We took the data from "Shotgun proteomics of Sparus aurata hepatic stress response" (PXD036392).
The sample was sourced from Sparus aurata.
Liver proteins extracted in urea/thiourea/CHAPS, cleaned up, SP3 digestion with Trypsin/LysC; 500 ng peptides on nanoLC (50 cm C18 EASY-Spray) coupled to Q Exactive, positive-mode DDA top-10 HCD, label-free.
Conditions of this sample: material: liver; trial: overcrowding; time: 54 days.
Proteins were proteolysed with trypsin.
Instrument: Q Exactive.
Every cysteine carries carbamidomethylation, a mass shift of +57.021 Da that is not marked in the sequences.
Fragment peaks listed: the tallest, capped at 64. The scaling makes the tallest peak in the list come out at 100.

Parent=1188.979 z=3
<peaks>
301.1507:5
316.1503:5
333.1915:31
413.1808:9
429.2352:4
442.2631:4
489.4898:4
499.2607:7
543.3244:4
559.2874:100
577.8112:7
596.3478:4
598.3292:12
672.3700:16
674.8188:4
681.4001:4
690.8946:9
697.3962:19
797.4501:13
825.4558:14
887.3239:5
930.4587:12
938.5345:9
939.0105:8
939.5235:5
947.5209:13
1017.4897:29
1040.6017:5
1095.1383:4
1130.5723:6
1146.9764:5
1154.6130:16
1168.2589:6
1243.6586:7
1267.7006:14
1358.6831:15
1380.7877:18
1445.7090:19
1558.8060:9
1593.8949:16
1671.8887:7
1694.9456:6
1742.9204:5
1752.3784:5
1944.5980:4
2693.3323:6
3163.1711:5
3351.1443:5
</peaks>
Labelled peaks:
y2 333.1915
y4 559.2874
y5 672.3700
y7 930.4587
y8 1017.4897
y9 1130.5723
y10 1243.6586
y11 1358.6831
y12 1445.7090
y13 1558.8060
y14 1671.8887
y15 1742.9204
b4 499.2607
b5 598.3292
b6 697.3962
b7 825.4558
b8 938.5345
b10 1154.6130
b10++ 577.8112
b11 1267.7006
b12 1380.7877
b12++ 690.8946
b14 1593.8949
b14++ 797.4501
b15 1694.9456
b17++ 947.5209
b17-NH3++ 939.0105
int TQA 301.1507
int LSD 316.1503
int PEW 413.1808
int LLSD 429.2352
int VQLT 442.2631
Call: RQDVVVQLTDLLNVTQALLSDLISEELPEWK - 0.99
Chemical formula: C159H262N40O52
Intensity explained: 86%
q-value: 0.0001
Protein: Signal transducer and activator of transcription (STAT1, A0A671XHP9)
Position in protein: 208-238
Organism: Sparus aurata
Observed mass: 3563.915 Da